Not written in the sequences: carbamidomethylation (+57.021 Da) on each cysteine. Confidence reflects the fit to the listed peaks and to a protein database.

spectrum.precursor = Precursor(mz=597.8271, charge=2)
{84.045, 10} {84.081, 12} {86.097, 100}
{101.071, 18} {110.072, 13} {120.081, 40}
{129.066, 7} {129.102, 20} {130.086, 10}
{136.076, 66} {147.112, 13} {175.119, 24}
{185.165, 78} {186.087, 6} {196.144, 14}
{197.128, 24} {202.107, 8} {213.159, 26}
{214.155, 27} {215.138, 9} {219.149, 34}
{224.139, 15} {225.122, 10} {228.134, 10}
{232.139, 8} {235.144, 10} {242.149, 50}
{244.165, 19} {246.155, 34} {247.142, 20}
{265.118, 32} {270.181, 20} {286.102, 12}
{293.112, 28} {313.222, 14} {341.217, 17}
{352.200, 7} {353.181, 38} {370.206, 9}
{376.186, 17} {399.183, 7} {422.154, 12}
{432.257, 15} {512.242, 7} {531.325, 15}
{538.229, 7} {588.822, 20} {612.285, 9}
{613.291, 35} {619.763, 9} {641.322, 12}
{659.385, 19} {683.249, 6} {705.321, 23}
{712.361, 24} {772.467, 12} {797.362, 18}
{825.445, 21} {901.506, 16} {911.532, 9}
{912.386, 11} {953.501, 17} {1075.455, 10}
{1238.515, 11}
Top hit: QLQLVTYSSR
How sure: confident
Modifications: none; Molecular formula: C52H87N15O17; Calculated monoisotopic mass: 1193.6404 Da; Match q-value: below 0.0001; Protein's organism: Mus musculus
Assignments: imm Q-NH3 (84.05), imm L/I (86.10), a(1) (101.07), imm Y (136.08), y(1) (175.12), a(2) (214.16), b(2)-H2O (224.14), b(2)-NH3 (225.12), b(2) (242.15), b(3)-H2O (352.20), b(3)-NH3 (353.18), b(3) (370.21), y(4) (512.24), precursor-H2O++ (588.82), y(5) (613.29), y(6) (712.36), y(7) (825.45), y(8) (953.50)
Probable second peptide in the scan: LVGAIVYYDGQHNDAR (3+, m/z 597.63): b(2) (213.16), y(2) (246.16), b(3) (270.18), b(4) (341.22), y(5) (612.29), y(7) (797.36), y(8) (912.39), y(9) (1075.46), y(10) (1238.52)

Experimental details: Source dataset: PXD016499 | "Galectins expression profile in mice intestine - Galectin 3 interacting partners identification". Origin (species): Mus musculus. Conditions of this sample: strain: C57BL/6; material: jejunum enterocytes. The sample was digested using trypsin. Fragmentation | HCD.